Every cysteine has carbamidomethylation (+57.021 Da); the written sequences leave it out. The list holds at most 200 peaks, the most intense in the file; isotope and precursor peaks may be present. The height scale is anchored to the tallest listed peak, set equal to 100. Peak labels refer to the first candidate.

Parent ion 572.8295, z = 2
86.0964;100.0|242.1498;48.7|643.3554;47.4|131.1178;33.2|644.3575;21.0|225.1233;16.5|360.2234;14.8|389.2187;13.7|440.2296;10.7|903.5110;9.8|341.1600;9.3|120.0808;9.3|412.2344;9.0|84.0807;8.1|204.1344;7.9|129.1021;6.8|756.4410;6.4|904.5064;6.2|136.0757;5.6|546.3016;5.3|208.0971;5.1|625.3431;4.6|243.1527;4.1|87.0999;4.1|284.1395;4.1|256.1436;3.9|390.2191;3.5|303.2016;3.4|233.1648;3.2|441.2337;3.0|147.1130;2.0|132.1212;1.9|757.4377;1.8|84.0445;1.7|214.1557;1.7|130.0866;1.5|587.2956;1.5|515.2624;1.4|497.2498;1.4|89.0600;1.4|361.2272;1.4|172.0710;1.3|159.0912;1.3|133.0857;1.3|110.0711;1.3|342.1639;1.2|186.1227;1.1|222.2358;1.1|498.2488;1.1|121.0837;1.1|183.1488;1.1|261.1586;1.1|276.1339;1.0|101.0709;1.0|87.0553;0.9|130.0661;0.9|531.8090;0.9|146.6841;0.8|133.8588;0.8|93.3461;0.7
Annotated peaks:
- 86.0964: L/I immonium
- 242.1498: b2+
- 643.3554: y6+
- 644.3575: y6+ isotope
- 225.1233: b2-NH3+
- 360.2234: y4+
- 389.2187: b3+
- 440.2296: int. PWGV
- 903.5110: y8+
- 341.1600: int. PWG
- 120.0808: F immonium
- 84.0807: K-NH3 immonium
- 204.1344: y2+
- 129.1021: y1-H2O+
- 756.4410: y7+
- 904.5064: y8+ isotope
- 546.3016: y5+
- 243.1527: b2+ isotope
- 87.0999: L/I immonium isotope
- 284.1395: int. PW
- 256.1436: int. PW-CO
- 390.2191: b3+ isotope
- 303.2016: y3+
- 233.1648: int. FI-CO
- 441.2337: int. PWGV isotope
- 147.1130: y1+
- 757.4377: y7+ isotope
- 84.0445: Q-NH3 immonium
- 214.1557: a2+
- 130.0866: y1-NH3+
- 497.2498: int. PWGVG
- 361.2272: y4+ isotope
- 159.0912: W immonium
- 342.1639: int. PWG isotope
- 186.1227: y2-H2O+
- 121.0837: F immonium isotope
- 261.1586: int. FI
- 276.1339: int. QF
- 101.0709: Q immonium
What it could be:
1) LQFIPWGVGK 0.99
Molecular formula: C57H85N13O12 | Calculated monoisotopic mass: 1143.6441 Da | Precursor error: +0.3 ppm | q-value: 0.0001 | Organism: Helicobacter pylori | Residues whose order the peaks leave open: L1-Q2

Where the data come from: Sample details: organism: Helicobacter pylori. The protease here was trypsin.